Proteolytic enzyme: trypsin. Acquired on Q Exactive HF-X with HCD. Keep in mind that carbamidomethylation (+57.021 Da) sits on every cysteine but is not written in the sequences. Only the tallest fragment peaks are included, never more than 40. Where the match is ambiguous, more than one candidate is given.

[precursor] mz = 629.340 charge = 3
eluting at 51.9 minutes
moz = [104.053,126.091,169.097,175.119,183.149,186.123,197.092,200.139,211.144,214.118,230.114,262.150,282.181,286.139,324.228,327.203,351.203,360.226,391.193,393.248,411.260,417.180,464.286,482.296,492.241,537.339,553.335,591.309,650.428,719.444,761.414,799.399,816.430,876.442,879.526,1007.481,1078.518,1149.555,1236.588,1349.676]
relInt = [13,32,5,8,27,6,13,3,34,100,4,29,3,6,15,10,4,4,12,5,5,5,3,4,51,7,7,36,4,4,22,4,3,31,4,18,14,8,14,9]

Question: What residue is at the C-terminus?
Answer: Arginine [R].

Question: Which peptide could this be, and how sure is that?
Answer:
  VNIPLLSAAMDK(ac)VTESR | 0.99

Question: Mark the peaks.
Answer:
ion	m/z
y1+	175.119
y2+	262.150
y3+	391.193
y4+	492.241
y5+	591.309
y6+	761.414
y7+	876.442
y8+	1007.481
y9+	1078.518
y10+	1149.555
y11+	1236.588
y12+	1349.676
b2+	214.118
b3+	327.203
b5+	537.339
b6+	650.428
b9+	879.526
b2-NH3+	197.092
b7-H2O+	719.444
a2+	186.123
internal IP-CO	183.149
internal IP	211.144
internal SAA	230.114
internal DK(ac)	286.139
internal IPL	324.228
internal PLLS	411.260
internal MDK(ac)	417.180
internal PLLSA	482.296
internal PLLSAA	553.335
imm. M	104.053
imm. K(ac)-NH3	126.091

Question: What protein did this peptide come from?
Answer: Inosine-5'-monophosphate dehydrogenase (guaB, Q9L0I7), residues 48 to 64.

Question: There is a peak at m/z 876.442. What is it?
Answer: Ion: y7+. m/z: 876.442. Corresponds to the last 7 residues (DKVTESR), charge 1+.

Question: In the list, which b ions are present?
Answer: b2, b3, b5, b6 and b9.

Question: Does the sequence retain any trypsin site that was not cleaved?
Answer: None were missed.